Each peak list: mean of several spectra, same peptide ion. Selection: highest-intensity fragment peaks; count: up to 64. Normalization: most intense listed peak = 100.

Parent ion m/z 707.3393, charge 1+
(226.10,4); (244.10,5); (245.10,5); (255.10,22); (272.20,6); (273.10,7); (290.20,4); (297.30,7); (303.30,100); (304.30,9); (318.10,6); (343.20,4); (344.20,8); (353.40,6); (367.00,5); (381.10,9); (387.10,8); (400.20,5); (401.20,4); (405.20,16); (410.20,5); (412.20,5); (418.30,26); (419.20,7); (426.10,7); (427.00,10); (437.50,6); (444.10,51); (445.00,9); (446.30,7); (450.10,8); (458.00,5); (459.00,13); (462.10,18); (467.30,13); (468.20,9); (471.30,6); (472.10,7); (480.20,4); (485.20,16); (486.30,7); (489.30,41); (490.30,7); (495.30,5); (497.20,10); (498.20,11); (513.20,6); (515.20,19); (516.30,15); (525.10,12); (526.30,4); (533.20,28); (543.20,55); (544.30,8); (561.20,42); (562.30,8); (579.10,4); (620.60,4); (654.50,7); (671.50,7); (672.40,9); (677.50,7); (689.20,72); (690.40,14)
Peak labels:
y3 +GVK: 303.30
y4 +D: 418.30
y5 +A: 489.30
b4: 405.20
b6 +GV: 561.20
b5-H2O: 444.10
b6-H2O: 543.20
a6: 533.20
y4 13C: 419.20
b5-H2O 13C: 445.00
y5 13C: 490.30
b6-H2O 13C: 544.30
b6 13C: 562.30
Best hit: SMADGVK
Conf.: very high, 99%
Modified residues: none; Elemental formula: C28H50N8O11S; Calculated monoisotopic mass: 706.3320 Da; Backbone bonds with an ion: 4 of 6; Protein match: Fructose-bisphosphate aldolase class 1 (fbaB, P0A991); Residues: 327-333

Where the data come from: Source organism: Escherichia coli. Frag. method: CID. Fragment tolerance: 0.5 m/z.